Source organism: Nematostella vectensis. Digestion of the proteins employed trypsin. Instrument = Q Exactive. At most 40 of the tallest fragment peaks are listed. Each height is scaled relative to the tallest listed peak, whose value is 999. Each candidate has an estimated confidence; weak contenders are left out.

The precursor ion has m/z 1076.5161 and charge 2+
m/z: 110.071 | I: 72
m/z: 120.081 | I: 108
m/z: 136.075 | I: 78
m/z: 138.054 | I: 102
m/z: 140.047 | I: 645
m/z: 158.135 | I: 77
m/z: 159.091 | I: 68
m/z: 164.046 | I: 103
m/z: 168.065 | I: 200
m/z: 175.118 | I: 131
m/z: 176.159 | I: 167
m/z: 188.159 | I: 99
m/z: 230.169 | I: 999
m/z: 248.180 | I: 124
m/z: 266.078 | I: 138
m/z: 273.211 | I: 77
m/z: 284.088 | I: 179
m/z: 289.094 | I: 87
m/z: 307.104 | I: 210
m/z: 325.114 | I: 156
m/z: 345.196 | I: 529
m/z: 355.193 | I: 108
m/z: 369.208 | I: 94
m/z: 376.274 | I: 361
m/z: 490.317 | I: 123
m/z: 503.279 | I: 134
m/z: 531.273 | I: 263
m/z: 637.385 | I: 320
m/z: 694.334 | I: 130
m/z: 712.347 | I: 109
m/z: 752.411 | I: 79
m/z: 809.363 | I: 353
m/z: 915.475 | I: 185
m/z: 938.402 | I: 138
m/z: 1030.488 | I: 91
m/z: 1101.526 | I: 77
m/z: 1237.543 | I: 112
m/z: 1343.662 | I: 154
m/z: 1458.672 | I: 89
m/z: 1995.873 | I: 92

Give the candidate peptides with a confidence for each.
(+229.16)-DWYDEIADYDFNK(+229.16) [very high, 99%]

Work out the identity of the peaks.
y_1 at 376.274 | y_2 at 490.317 | y_3 at 637.385 | y_4 at 752.411 | y_5 at 915.475 | y_7 at 1101.526 | y_9 at 1343.662 | b_1 at 345.196 | b_2 at 531.273 | b_3 at 694.334 | b_4 at 809.363 | b_5 at 938.402 | b_8 at 1237.543 | a_2 at 503.279 | immonium F at 120.081 | immonium Y at 136.075 | immonium W at 159.091 | whole tag at 230.169

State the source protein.
SCP domain-containing protein (NEMVEDRAFT_v1g79411, A7RF72), residues 81 to 93.